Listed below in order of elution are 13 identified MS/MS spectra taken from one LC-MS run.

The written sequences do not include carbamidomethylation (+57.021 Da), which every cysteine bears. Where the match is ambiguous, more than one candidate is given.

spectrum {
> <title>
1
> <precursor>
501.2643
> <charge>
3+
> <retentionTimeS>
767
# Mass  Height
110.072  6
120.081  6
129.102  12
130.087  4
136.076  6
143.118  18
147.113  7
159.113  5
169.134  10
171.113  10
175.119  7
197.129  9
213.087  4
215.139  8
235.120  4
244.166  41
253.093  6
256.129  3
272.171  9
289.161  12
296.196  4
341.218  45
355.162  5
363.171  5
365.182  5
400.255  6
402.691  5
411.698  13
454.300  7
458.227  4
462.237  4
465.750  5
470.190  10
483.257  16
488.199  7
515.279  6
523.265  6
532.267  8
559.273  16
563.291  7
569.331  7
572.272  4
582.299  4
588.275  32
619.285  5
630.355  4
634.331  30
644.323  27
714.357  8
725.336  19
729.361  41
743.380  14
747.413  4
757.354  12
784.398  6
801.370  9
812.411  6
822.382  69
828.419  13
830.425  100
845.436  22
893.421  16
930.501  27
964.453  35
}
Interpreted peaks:
immonium H: 110.072
y1: 175.119
a2: 215.139
y2: 289.161
internal-PVV: 296.196
internal-VVAA: 341.218
y6++: 363.171
y7-H2O++: 402.691
y7++: 411.698
y10-H2O++: 523.265
y10++: 532.267
y5: 588.275
y6: 725.336
y7: 822.382
y8: 893.421
y9: 964.453
Best hit: LEPVVAAPHSPDNR
Posterior probability: 99%

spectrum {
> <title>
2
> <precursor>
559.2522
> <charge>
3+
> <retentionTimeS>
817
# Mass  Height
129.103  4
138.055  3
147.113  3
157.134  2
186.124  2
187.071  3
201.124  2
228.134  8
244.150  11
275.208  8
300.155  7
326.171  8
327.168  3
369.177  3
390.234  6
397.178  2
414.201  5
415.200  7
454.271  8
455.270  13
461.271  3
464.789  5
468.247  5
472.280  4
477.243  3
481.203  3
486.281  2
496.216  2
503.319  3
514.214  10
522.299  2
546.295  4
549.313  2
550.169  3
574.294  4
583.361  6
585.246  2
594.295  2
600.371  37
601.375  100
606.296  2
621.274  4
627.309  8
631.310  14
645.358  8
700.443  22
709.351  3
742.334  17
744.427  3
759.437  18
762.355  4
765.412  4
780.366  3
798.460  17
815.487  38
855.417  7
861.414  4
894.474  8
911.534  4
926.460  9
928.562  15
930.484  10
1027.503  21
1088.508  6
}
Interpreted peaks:
y1-H2O: 129.103
y1: 147.113
y4-H2O: 496.216
b5: 550.169
b6-CH4SO: 585.246
y5: 627.309
y6: 742.334
y7: 855.417
y8: 926.460
y9: 1027.503
Best hit: AM(+15.99)GCNVTAIDIHDDK
Posterior probability: 90%

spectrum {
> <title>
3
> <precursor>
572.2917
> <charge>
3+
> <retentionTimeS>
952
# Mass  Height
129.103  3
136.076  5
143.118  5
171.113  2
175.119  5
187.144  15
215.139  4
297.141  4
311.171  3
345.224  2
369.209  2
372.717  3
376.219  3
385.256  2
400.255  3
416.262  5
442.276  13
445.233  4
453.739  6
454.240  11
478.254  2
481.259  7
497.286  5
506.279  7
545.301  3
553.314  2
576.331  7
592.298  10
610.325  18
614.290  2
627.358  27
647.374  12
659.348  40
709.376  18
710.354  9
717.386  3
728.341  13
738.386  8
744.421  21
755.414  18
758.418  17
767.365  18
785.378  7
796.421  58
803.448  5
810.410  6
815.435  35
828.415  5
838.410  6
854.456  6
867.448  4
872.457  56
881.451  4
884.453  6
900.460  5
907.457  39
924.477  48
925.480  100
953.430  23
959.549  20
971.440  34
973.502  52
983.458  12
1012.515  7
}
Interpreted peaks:
y1-H2O: 129.103
a2: 215.139
y7++: 372.717
y3: 376.219
y5: 576.331
y12-H2O++: 592.298
y6: 647.374
b6-H2O: 710.354
y7: 744.421
b7-H2O: 767.365
b7: 785.378
b8-H2O: 838.410
b9-H2O: 953.430
b9: 971.440
Best hit: ELDRVDGADPASLTQK
Posterior probability: 90%

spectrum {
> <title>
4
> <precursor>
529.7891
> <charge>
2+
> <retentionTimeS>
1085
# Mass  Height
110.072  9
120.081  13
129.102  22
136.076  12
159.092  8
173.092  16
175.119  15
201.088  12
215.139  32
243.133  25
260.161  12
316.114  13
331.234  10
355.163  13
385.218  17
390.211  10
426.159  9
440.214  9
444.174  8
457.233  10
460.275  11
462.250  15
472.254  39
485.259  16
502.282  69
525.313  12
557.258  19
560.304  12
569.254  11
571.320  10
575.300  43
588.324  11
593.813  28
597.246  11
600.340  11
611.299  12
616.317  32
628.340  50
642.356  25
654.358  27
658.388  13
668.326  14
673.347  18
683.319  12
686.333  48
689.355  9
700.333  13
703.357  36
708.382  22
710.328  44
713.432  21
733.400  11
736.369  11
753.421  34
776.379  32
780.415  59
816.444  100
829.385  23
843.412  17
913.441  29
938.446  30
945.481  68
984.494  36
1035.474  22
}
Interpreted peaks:
y1-H2O: 129.102
a2: 215.139
b2: 243.133
internal-DEA: 316.114
y3: 331.234
internal-QDEA: 444.174
y4: 460.275
y5: 575.300
y6-NH3: 686.333
y6: 703.357
b6-H2O: 710.328
y7: 816.444
y8: 945.481
Best hit: LEIQDEAIK
Posterior probability: 99%
Further peaks fit a co-eluting peptide: AEEDGVACVEHIAGK/3 at m/z 528.92, with b2 201.088, y5 525.313, y6 654.358, y7 753.421, y9 984.494

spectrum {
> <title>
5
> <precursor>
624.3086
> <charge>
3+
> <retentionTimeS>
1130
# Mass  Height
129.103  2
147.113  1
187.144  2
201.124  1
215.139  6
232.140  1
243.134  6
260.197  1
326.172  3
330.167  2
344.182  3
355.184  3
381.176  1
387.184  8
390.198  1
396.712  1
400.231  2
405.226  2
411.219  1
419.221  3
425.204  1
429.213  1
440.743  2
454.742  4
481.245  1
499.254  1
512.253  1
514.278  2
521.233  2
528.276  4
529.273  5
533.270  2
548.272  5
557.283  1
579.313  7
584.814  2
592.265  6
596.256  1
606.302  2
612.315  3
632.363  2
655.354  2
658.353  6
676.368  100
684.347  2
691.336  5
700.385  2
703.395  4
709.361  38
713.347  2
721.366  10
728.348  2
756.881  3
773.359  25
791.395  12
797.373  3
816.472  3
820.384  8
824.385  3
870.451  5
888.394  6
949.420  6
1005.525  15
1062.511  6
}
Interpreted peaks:
y6-CH4SO++: 355.184
y6++: 387.184
y3: 400.231
y4-NH3: 512.253
y4: 529.273
b6: 655.354
y6-CH4SO: 709.361
y6: 773.359
y7-CH4SO: 824.385
b8: 870.451
y7: 888.394
Best hit: WGKPSVTNLDPM(+15.99)EQPR
Posterior probability: 90%
Further peaks fit a co-eluting peptide: IETIDPPAYTK/2 at m/z 624.33, with y1 147.113, b2 243.134, b3 344.182, y5 579.313, y6 676.368, y7 791.395, y9 1005.525

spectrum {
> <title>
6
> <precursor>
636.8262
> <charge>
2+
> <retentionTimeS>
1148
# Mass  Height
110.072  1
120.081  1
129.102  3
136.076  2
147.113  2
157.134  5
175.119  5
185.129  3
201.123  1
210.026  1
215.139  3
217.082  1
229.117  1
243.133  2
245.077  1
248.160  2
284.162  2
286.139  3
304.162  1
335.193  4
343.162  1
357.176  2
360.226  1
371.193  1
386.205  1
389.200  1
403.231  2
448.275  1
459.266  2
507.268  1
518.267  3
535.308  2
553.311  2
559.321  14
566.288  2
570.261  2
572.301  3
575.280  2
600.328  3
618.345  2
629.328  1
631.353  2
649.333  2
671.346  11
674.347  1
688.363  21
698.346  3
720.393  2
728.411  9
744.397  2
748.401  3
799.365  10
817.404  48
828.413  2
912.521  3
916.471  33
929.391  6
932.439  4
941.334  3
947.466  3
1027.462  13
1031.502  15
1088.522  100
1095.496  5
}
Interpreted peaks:
a2: 157.134
y1: 175.119
b2: 185.129
internal-VE-CO: 201.123
internal-VE: 229.117
internal-LGD: 286.139
y2: 304.162
b4: 357.176
y3-NH3: 386.205
y3: 403.231
y5: 559.321
y6: 688.363
y7: 817.404
y8: 916.471
y9: 1031.502
y10: 1088.522
Best hit: ALGDVEEGVVER
Posterior probability: 99%

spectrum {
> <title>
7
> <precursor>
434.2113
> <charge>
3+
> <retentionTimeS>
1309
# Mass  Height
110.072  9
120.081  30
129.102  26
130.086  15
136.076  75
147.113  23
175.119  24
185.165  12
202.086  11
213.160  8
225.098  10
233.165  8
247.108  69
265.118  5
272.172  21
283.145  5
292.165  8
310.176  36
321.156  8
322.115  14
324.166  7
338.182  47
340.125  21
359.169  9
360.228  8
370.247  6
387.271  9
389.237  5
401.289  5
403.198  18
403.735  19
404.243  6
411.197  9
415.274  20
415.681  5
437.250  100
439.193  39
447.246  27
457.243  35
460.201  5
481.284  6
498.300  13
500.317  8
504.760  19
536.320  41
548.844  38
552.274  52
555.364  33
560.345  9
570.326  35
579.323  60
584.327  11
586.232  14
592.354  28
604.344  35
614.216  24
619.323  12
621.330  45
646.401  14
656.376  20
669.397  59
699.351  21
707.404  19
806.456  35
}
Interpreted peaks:
immonium H: 110.072
immonium F: 120.081
y1-H2O: 129.102
y1-NH3: 130.086
immonium Y: 136.076
y1: 147.113
a2: 265.118
y2-H2O: 292.165
y2: 310.176
internal-DSH-H2O: 322.115
internal-SHV: 324.166
internal-DSH: 340.125
internal-VLF: 360.228
y6++: 403.735
internal-SHVL: 437.250
internal-DSHV: 439.193
y7++: 447.246
y3: 457.243
y8++: 504.760
y4: 570.326
b5-H2O: 614.216
y5: 669.397
y6: 806.456
Best hit: EYDSHVLFYK
Posterior probability: 99%

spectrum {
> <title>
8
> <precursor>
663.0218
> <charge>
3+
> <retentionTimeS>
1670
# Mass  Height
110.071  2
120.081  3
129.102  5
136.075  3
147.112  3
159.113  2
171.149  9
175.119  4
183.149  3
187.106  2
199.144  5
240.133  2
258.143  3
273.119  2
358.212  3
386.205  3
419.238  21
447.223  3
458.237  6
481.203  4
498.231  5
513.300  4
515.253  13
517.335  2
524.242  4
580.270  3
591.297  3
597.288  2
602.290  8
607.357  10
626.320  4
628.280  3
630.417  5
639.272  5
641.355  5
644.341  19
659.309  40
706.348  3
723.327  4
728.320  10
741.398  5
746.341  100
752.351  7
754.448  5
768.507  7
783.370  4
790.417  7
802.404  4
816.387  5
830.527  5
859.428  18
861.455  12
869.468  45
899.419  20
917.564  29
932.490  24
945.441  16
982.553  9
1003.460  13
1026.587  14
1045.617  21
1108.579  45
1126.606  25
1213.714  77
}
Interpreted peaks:
y1-H2O: 129.102
y1: 147.112
a2: 171.149
b2: 199.144
y4: 517.335
y11++: 607.357
y5: 630.417
y7: 830.527
y8: 917.564
y9: 1045.617
y11: 1213.714
Best hit: VVSVDCNPAQSSLLELKK
Posterior probability: 90%

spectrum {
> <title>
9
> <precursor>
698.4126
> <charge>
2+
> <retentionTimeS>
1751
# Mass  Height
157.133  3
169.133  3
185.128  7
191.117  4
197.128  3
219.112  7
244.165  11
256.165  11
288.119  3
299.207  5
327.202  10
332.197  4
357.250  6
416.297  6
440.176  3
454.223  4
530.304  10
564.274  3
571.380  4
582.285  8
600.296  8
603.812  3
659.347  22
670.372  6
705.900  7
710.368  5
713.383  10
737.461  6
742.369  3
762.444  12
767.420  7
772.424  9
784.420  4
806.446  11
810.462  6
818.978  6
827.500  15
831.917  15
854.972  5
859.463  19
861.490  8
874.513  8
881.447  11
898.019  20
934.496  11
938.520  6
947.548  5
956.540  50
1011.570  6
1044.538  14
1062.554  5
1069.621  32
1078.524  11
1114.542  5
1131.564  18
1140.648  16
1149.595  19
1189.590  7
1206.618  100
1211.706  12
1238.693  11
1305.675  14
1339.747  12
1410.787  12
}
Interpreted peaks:
a2: 157.133
b2: 185.128
y2: 244.165
b3: 256.165
a4: 299.207
b4: 327.202
y3: 357.250
y5: 571.380
y7: 827.500
y8-H2O: 938.520
y8: 956.540
y9: 1069.621
y11: 1211.706
Best hit: LAAAIEQQTLLPK
Posterior probability: 99%
Further peaks fit a co-eluting peptide: AFIVGADNVGSQQFQDIRK/3 at m/z 698.36, with b2 219.112, b3 332.197, y3 416.297, y6 806.446, y9 1149.595, y10 1206.618

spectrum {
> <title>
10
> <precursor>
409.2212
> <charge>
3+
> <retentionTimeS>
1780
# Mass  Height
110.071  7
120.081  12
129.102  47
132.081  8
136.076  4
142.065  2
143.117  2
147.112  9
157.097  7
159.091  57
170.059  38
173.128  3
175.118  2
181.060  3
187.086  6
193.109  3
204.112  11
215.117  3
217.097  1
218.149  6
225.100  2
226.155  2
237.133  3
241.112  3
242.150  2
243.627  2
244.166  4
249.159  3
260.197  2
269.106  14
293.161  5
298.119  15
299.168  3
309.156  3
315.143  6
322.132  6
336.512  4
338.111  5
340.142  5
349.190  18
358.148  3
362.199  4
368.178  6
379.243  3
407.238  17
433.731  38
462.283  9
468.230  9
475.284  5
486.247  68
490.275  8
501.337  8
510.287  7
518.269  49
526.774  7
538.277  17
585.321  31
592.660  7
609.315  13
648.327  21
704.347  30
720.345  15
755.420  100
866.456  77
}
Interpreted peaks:
immonium H: 110.071
a2: 129.102
y1: 147.112
b2: 157.097
immonium W: 159.091
y2: 218.149
internal-VH: 237.133
internal-HM-CO: 241.112
y4++: 243.627
internal-HM: 269.106
y5++: 293.161
internal-WQ: 315.143
internal-HMA: 340.142
y3: 349.190
internal-GLVH: 407.238
y8-NH3++: 433.731
y4: 486.247
y9-NH3++: 526.774
y5: 585.321
y7: 755.420
y8-NH3: 866.456
Best hit: GVWQGLVHMAK
Posterior probability: 99%

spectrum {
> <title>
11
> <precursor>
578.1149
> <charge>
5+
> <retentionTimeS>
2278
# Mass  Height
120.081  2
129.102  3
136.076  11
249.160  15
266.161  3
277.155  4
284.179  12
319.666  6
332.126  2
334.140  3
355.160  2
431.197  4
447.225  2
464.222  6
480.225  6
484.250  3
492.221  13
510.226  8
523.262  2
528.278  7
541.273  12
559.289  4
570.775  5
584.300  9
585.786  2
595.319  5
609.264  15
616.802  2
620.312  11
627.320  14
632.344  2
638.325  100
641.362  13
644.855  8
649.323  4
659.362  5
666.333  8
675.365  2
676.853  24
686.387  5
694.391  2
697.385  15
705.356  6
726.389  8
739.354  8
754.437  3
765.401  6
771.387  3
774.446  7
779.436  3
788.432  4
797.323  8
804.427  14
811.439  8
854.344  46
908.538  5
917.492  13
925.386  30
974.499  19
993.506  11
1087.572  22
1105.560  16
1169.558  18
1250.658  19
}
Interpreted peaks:
immonium F: 120.081
y1-H2O: 129.102
immonium Y: 136.076
a2: 249.160
y2-H2O: 266.161
b2: 277.155
y6++: 319.666
internal-PSM(+15.99): 332.126
internal-FEG: 334.140
internal-PGAE: 355.160
internal-PSM(+15.99)V: 431.197
internal-IFEG: 447.225
y4: 484.250
internal-PGAEH: 492.221
y5-H2O: 523.262
y5: 541.273
y6-H2O: 620.312
y6: 638.325
y12++: 649.323
b6: 705.356
b7: 804.427
y11-CH4SO: 1105.560
y11: 1169.558
b11: 1250.658
Best hit: YLADNKVIFEGILLKPSM(+15.99)VTPGAEHK
Posterior probability: 90%

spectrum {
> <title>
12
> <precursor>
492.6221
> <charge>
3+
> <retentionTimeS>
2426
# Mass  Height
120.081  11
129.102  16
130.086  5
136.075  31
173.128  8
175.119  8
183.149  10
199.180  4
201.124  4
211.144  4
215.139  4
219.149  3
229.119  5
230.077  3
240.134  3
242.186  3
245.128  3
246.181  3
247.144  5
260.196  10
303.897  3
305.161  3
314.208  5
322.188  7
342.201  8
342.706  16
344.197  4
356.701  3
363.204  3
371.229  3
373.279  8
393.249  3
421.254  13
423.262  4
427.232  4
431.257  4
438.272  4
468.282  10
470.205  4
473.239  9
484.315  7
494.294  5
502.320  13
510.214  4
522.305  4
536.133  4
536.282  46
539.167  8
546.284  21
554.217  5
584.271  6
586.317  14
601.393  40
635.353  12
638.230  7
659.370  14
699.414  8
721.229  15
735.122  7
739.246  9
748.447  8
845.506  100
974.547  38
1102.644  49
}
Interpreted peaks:
immonium F: 120.081
y1-H2O: 129.102
y1-NH3: 130.086
immonium Y: 136.075
internal-PI-CO: 183.149
internal-VE-CO: 201.124
internal-PI: 211.144
internal-FV-CO: 219.149
internal-VE: 229.119
y2-H2O: 242.186
internal-PF: 245.128
internal-FV: 247.144
y2: 260.196
internal-VEL: 342.201
internal-PFV: 344.197
internal-IKE: 371.229
y3: 373.279
y7++: 423.262
internal-PIKE: 468.282
internal-EPFV: 473.239
y4-H2O: 484.315
y4: 502.320
internal-PFVEL: 586.317
y5: 601.393
y6: 748.447
y7: 845.506
b8: 974.547
y9: 1102.644
Best hit: YPIKEPFVELLK
Posterior probability: 99%

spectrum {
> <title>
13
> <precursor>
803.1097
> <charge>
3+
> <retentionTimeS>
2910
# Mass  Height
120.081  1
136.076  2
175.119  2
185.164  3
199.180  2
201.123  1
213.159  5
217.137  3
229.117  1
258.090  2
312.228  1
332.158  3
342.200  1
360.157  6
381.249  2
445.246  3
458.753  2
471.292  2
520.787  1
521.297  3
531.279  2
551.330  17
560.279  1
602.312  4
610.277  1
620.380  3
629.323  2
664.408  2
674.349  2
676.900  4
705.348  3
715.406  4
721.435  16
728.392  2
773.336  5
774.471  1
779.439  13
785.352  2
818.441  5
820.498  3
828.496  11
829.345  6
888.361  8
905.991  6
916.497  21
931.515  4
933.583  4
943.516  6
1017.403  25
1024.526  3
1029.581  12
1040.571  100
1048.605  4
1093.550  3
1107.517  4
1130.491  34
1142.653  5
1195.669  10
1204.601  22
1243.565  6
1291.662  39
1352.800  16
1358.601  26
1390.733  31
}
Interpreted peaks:
immonium Y: 136.076
y1: 175.119
a2: 199.180
y8++: 458.753
y12++: 676.900
y7: 779.439
y16++: 905.991
y8: 916.497
b17++: 943.516
y9: 1029.581
y12: 1352.800
Best hit: ILPCLSQQDPILLHGSLYALR
Posterior probability: 90%

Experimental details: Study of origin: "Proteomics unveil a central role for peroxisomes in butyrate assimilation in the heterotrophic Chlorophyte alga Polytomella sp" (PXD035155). Biological source: Polytomella sp. SAG 198.80. Protease used: trypsin. Instrument used: Q Exactive HF.